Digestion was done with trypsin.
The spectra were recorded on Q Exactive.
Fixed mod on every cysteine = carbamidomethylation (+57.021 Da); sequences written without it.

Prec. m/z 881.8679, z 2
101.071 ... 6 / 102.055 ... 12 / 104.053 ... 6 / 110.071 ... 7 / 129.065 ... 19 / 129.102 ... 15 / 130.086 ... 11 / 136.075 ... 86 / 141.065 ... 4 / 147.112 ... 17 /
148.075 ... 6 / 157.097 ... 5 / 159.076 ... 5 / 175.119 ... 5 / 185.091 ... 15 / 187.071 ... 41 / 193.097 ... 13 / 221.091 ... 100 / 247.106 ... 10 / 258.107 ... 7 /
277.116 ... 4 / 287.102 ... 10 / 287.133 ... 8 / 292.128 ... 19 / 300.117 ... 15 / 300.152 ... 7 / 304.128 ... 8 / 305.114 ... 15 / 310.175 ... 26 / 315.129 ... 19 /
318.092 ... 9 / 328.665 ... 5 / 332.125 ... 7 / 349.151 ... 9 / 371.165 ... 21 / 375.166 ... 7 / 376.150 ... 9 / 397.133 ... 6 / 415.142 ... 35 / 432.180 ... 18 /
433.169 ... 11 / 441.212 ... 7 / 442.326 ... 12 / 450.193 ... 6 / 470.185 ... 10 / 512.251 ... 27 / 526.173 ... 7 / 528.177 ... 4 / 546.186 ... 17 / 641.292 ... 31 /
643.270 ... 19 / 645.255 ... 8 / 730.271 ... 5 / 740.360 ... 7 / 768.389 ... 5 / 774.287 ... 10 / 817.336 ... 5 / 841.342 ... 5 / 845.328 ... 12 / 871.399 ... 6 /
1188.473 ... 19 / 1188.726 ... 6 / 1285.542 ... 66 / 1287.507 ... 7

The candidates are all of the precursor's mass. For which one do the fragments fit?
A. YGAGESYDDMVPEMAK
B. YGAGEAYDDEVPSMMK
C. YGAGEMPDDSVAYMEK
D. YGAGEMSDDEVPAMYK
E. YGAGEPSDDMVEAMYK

Option E, YGAGEPSDDMVEAMYK. Matched b and y ions by option: 7 for A, 6 for B, 8 for C, 9 for D and 13 for E.

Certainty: secure, 99%
Matched peaks: 101.071: int GA-CO, 102.055: imm E, 104.053: imm M, 129.065: int GA, 129.102: y1-H2O, 130.086: y1-NH3, 136.075: imm Y, 147.112: y1, 157.097: int PS-CO, 159.076: int GE-CO, 185.091: int PS, 187.071: int GE, 193.097: a2, 221.091: b2, 258.107: int AGE, 292.128: b3, 300.117: int PSD, 300.152: int VEA, 310.175: y2, 315.129: int GAGE, 318.092: int SDD, 332.125: int EAM, 349.151: b4, 415.142: int PSDD, 441.212: y3, 512.251: y4, 546.186: int PSDDM, 641.292: y5, 643.270: y11++, 645.255: int PSDDMV, 740.360: y6, 871.399: y7, 1188.473: y10, 1285.542: y11